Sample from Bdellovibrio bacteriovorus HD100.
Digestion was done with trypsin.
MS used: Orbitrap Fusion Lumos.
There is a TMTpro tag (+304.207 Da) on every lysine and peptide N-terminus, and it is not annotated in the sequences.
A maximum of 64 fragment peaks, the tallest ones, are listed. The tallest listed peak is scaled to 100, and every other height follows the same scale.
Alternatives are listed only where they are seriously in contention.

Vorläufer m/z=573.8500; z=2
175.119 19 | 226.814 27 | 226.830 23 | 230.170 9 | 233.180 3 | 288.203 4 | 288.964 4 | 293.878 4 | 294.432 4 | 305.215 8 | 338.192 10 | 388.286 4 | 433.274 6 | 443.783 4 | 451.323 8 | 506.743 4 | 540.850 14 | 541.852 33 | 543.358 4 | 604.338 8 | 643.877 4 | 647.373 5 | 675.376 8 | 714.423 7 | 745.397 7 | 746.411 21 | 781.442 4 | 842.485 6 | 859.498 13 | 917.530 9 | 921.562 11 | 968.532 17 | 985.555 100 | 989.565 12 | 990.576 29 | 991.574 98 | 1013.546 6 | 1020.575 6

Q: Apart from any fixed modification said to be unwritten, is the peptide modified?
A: Nope.

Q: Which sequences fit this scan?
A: QGNAALLR [99%]

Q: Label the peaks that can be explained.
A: 175.12 = y1 | 288.20 = y2 | 305.22 = tag ion | 433.27 = b1 | 543.36 = y5 | 604.34 = b3 | 675.38 = b4 | 714.42 = y7 | 746.41 = b5 | 859.50 = b6

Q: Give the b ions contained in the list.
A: b1, b3, b4, b5 and b6.